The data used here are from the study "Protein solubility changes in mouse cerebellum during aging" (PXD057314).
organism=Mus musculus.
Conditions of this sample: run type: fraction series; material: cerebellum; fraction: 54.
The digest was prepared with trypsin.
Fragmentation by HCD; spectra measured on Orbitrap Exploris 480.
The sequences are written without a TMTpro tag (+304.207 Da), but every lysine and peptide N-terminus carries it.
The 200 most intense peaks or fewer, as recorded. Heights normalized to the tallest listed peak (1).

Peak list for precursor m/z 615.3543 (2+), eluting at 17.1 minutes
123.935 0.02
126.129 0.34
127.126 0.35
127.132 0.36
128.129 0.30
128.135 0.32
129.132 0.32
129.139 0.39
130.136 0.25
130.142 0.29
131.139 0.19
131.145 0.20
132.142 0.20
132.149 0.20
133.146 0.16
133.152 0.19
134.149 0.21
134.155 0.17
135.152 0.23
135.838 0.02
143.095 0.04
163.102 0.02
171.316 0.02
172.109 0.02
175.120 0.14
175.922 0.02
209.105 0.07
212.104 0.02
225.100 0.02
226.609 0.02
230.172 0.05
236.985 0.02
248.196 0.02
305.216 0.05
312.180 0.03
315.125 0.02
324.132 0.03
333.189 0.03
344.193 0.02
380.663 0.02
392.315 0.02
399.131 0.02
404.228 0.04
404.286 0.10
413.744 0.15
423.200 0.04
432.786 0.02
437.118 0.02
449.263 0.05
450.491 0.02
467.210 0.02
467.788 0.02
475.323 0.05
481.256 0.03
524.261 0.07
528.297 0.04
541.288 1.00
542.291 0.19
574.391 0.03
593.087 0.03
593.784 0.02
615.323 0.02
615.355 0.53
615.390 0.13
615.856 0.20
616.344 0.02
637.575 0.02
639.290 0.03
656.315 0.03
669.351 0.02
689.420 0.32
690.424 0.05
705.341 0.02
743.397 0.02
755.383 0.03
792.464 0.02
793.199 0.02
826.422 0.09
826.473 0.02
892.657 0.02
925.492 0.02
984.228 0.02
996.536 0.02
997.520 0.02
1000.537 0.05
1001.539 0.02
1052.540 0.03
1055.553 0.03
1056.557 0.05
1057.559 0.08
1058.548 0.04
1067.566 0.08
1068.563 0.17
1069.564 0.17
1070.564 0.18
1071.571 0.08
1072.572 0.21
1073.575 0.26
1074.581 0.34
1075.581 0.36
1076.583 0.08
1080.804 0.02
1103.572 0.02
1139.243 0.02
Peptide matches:
  VAVDHATGR (confidence 0.99)
Modifications: only the fixed ones; Formula: C46[13C]7H89N15[15N]2O16; Theoretical neutral mass: 1228.6849 Da; Precursor error: +7.5 ppm; Intensity explained: 71%; Backbone bonds with an ion: 7 of 8; Protein match: NHL repeat-containing protein 2 (Nhlrc2, Q8BZW8); Location: 229-237; Taxon: Mus musculus; Neutral mass: 1228.694 Da
Annotation: reporter ion (126.129) | reporter ion (127.126) | reporter ion (127.132) | reporter ion (128.129) | reporter ion (128.135) | reporter ion (129.132) | reporter ion (129.139) | reporter ion (130.136) | reporter ion (130.142) | reporter ion (131.139) | reporter ion (131.145) | reporter ion (132.142) | reporter ion (132.149) | reporter ion (133.146) | reporter ion (133.152) | reporter ion (134.149) | reporter ion (134.155) | reporter ion (135.152) | y(1) (175.120) | HA internal (209.105) | intact tag (305.216) | DHA internal (324.132) | y(3) (333.189) | y(4) (404.228) | b(1) (404.286) | b(5)^2 (413.744) | AVDH internal (423.200) | b(6)^2 (449.263) | b(2) (475.323) | y(5)-NH3 (524.261) | b(8)^2 (528.297) | y(5) (541.288) | y(5) M+1 (542.291) | b(3) (574.391) | precursor^2 (615.355) | precursor^2 M+1 (615.856) | y(6)-NH3 (639.290) | y(6) (656.315) | b(4) (689.420) | b(4) M+1 (690.424) | y(7) (755.383) | y(8) (826.422) | b(5) (826.473)